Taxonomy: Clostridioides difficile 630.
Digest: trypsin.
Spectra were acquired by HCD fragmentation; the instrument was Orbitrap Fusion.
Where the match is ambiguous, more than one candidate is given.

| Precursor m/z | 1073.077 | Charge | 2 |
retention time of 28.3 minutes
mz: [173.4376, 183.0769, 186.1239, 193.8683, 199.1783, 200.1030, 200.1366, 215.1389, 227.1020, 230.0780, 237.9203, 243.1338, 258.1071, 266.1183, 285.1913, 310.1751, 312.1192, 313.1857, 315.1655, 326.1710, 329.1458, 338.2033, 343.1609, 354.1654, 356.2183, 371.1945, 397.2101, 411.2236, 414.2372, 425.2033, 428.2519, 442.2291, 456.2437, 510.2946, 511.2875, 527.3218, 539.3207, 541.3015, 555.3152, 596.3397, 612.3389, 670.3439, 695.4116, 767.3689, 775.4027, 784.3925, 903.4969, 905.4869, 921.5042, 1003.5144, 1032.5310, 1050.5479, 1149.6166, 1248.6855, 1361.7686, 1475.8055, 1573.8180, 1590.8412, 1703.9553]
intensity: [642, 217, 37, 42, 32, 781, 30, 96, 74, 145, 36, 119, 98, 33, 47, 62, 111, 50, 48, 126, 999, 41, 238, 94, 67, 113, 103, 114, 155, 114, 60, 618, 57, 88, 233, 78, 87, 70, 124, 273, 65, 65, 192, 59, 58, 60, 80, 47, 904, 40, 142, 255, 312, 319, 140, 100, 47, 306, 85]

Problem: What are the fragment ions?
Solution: 183.08 (b2-NH3), 186.12 (internal GK), 200.10 (b2), 215.14 (internal EL-CO), 227.10 (internal EP), 230.08 (internal N(+0.98)N), 243.13 (internal EL), 258.11 (internal QE), 285.19 (internal VGK), 310.18 (y2), 312.12 (b3-NH3), 326.17 (internal VEP), 329.15 (b3), 343.16 (internal IN(+0.98)N), 356.22 (internal ELI), 371.19 (internal QEL), 411.22 (y3), 414.24 (a4), 425.20 (b4-NH3), 442.23 (b4), 456.24 (internal LIN(+0.98)N), 511.29 (internal PEVGK), 527.32 (a5), 539.32 (y4), 555.32 (b5), 596.34 (y5), 612.34 (internal PEVGKT), 670.34 (b6), 695.41 (y6), 784.39 (b7), 903.50 (y8-H2O), 921.50 (y8), 1032.53 (y9-H2O), 1050.55 (y9), 1149.62 (y10), 1248.69 (y11), 1361.77 (y12), 1475.81 (y13), 1573.82 (y14-NH3), 1590.84 (y14)

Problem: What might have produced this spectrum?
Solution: {"AQELIN(+0.98)NIVVEPEVGKTYK": "95%"}

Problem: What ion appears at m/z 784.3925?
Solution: For m/z 784.3925, the assignment is b7: the first 7 residues (AQELINN), charge 1+.

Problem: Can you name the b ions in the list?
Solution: b2, b3, b4, b5, b6 and b7.

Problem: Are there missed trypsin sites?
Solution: Total missed: 1 (after K16).

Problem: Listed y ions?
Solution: y2, y3, y4, y5, y6, y8, y9, y10, y11, y12, y13 and y14.